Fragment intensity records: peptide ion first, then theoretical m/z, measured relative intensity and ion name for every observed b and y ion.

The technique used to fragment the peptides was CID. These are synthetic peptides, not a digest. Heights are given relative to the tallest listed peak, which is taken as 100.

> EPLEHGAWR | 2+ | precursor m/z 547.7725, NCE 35
175.119 11 y1
227.103 2 b2
245.132 1 y4^2+
303.648 1 b5^2+
313.662 12 y5^2+
332.158 1 b6^2+
340.187 2 b3
361.198 15 y2
378.183 5 y6^2+
432.235 11 y3
434.725 53 y7^2+
469.229 8 b4
483.251 100 y8^2+
489.257 63 y4
606.288 8 b5
626.316 64 y5
663.310 3 b6
734.347 3 b7
755.358 22 y6
868.442 11 y7
920.426 9 b8

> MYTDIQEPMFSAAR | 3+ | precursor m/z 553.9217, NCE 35
159.100 1 y3^2+
175.119 2 y1
202.616 1 y4^2+
246.156 3 y2
276.150 19 y5^2+
295.111 1 b2
317.193 10 y3
341.671 4 y6^2+
390.197 100 y7^2+
396.159 4 b3
404.225 34 y4
454.718 14 y8^2+
511.186 7 b4
518.748 9 y9^2+
551.294 2 y5
575.290 2 y10^2+
624.270 3 b5
632.803 2 y11^2+
682.334 16 y6
683.327 6 y12^2+
752.328 4 b6
764.859 3 y13^2+
779.387 25 y7
881.371 9 b7
908.429 4 y8
978.424 1 b8
1109.464 1 b9
1256.533 1 b10

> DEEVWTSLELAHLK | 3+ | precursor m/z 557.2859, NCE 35
199.132 1 y3^2+
245.077 10 b2
260.197 1 y2
291.192 1 y5^2+
374.119 5 b3
397.256 1 y3
412.255 1 y7^2+
468.293 1 y4
473.188 5 b4
506.295 4 y9^2+
581.377 1 y5
599.335 23 y10^2+
648.869 17 y11^2+
659.267 1 b5
705.830 2 b12^2+
710.420 2 y6
713.390 100 y12^2+
760.315 1 b6
762.372 1 b13^2+
777.912 1 y13^2+
823.504 1 y7
847.347 1 b7
910.536 1 y8
960.431 1 b8
1011.583 1 y9
1089.474 1 b9
1197.663 1 y10
1202.558 1 b10
1410.654 1 b12

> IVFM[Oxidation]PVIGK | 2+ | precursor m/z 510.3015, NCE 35
147.113 2 y1
204.134 5 y2
213.160 26 b2
257.173 2 y5^2+
317.218 10 y3
360.228 11 b3
404.225 83 y7^2+
416.287 15 y4
453.760 31 y8^2+
507.264 1 b4
513.340 1 y5
604.316 6 b5
660.375 18 y6
703.385 5 b6
807.443 100 y7
816.469 9 b7
873.490 19 b8
906.512 6 y8

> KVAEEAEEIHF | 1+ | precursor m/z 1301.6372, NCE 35
416.229 1 y3
428.250 1 b4
545.272 1 y4
557.293 2 b5
628.330 3 b6
674.314 2 y5
745.352 5 y6
757.373 7 b7
874.394 4 y7
886.415 26 b8
999.499 86 b9
1003.437 3 y8
1074.474 8 y9
1136.558 100 b10
1173.542 5 y10

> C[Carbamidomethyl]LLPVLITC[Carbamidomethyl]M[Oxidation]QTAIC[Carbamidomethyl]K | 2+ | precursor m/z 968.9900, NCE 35
274.122 1 b2
307.143 10 y2
387.206 26 b3
420.228 9 y3
484.259 3 b4
491.265 10 y4
514.222 3 y8^2+
583.327 16 b5
592.312 11 y5
621.288 6 y10^2+
696.411 22 b6
720.371 6 y6
727.364 11 y12^2+
775.891 100 y13^2+
809.495 35 b7
832.433 44 y14^2+
867.406 15 y7
888.975 16 y15^2+
910.543 19 b8
1027.437 24 y8
1070.574 7 b9
1128.485 68 y9
1217.609 3 b10
1241.569 35 y10
1345.668 7 b11
1354.653 25 y11
1446.715 10 b12
1453.721 4 y12
1517.752 7 b13
1550.774 52 y13
1630.837 18 b14
1663.858 3 y14
1790.867 7 b15

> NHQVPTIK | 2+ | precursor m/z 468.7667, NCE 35
147.113 14 y1
240.122 1 b4^2+
252.109 86 b2
260.197 5 y2
279.186 1 y5^2+
339.172 3 b6^2+
343.216 1 y6^2+
361.245 6 y3
380.168 27 b3
395.714 3 b7^2+
411.745 73 y7^2+
458.297 51 y4
479.236 21 b4
557.366 47 y5
576.289 11 b5
677.337 9 b6
685.424 100 y6
790.421 19 b7
822.483 6 y7

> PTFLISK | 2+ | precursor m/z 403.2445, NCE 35
147.113 5 y1
199.108 24 b2
234.145 12 y2
304.194 1 y5^2+
346.176 5 b3
347.229 10 y3
354.718 1 y6^2+
459.260 13 b4
460.313 17 y4
572.344 8 b5
607.381 100 y5
659.376 4 b6
708.429 58 y6

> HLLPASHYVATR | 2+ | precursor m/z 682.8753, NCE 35
251.150 27 b2
276.167 1 y2
347.204 6 y3
364.234 14 b3
417.217 1 y7^2+
446.272 2 y4
452.735 1 y8^2+
460.243 1 b8^2+
461.287 1 b4
501.262 5 y9^2+
532.324 3 b5
545.296 1 b10^2+
557.804 14 y10^2+
595.819 2 b11^2+
609.336 4 y5
614.346 6 y11^2+
619.356 4 b6
746.394 3 y6
756.415 1 b7
833.426 4 y7
904.464 1 y8
919.478 1 b8
1001.516 100 y9
1018.547 2 b9
1089.584 1 b10
1114.600 43 y10
1190.632 1 b11
1227.684 3 y11